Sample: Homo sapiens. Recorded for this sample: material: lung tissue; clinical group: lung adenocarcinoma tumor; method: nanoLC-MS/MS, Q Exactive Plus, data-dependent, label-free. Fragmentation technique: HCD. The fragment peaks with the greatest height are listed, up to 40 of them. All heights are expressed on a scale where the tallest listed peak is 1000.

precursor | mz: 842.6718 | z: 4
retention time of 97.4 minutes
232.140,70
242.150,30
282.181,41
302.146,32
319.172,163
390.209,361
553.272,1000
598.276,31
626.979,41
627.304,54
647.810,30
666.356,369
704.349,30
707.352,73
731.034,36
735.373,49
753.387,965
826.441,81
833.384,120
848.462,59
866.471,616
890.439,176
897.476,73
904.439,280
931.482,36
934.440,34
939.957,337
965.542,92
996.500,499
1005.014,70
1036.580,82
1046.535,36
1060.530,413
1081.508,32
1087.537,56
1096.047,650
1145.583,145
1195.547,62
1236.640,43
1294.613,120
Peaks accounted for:
  232.140 y2 +GR
  319.172 y3 +S
  390.209 y4 +A
  553.272 y5 +Y
  666.356 y6 +L
  753.387 y7 +S
  866.471 y8 +L
  965.542 y9 +V
  1036.580 y10 +A
  1236.640 y23^2
  302.146 y3-NH3
  735.373 y7-H2O
  848.462 y8-H2O
  242.150 int(QI)
Shortlist: {"KMTQIM(+15.99)FEAFNTPAMYVAIQAVLSLYASGR": "about even, 45%", "KM(+15.99)TQIMFEAFNTPAMYVAIQAVLSLYASGR": "less likely, 25%", "KMTQIMFEAFNTPAM(+15.99)YVAIQAVLSLYASGR": "less likely, 20%"}
The site of the modification is ambiguous.
Protein match: Beta-actin-like protein 2 (ACTBL2, Q562R1)
Protein positions: 119-148
Taxon: Homo sapiens